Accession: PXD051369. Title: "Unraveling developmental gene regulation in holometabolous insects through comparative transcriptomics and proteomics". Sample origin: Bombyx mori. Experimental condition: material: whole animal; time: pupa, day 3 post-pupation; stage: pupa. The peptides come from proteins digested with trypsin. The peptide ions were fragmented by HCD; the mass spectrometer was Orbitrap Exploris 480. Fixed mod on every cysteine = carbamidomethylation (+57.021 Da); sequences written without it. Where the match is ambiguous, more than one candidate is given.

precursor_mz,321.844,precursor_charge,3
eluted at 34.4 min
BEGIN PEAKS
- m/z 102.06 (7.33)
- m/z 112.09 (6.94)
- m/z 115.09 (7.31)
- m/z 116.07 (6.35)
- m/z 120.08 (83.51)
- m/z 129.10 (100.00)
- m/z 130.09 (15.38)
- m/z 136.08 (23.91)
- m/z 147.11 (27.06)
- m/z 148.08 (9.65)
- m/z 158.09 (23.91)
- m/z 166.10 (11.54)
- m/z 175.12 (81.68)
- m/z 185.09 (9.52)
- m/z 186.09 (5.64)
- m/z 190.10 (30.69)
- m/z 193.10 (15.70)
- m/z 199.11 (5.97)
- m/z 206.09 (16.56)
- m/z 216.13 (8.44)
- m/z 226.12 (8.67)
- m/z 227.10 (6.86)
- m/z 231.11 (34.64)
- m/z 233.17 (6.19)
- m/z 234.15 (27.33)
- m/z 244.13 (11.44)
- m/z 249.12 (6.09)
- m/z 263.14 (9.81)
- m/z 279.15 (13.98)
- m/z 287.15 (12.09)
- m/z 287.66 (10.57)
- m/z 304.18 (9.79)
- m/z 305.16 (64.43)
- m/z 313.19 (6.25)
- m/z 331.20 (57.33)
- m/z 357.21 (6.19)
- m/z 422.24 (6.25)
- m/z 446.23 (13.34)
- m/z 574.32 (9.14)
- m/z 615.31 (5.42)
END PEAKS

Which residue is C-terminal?
K, that is, lysine.

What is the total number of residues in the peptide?
Residues: 8.

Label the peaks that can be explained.
y1+ +K (147.11) | y2+ +S (234.15) | y3+ +P (331.20) | y3++ (166.10) | y4+ +D (446.23) | y5+ +K (574.32) | y5++ (287.66) | y1-H2O+ (129.10) | y1-NH3+ (130.09) | y2-H2O+ (216.13) | y3-H2O+ (313.19) | y5-NH3++ (279.15) | b5-H2O+ (615.31) | a1+ (102.06) | a2+ (249.12) | int. IKD (357.21) | imm F (120.08)

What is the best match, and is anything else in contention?
EFIKDPSK
Match probability: 0.99
Lower-ranked matches: nothing close

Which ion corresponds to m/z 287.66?
What appears at m/z 287.66 is y5++, namely the last 5 residues (KDPSK), charge 2+.

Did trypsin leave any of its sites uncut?
1 missed, following K4.

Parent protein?
60S acidic ribosomal protein P0 (RpP0, Q5UAU1), residues 267 to 274 (not unique: other genes encoding it, 1).

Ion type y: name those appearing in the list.
y1, y2, y3, y4 and y5.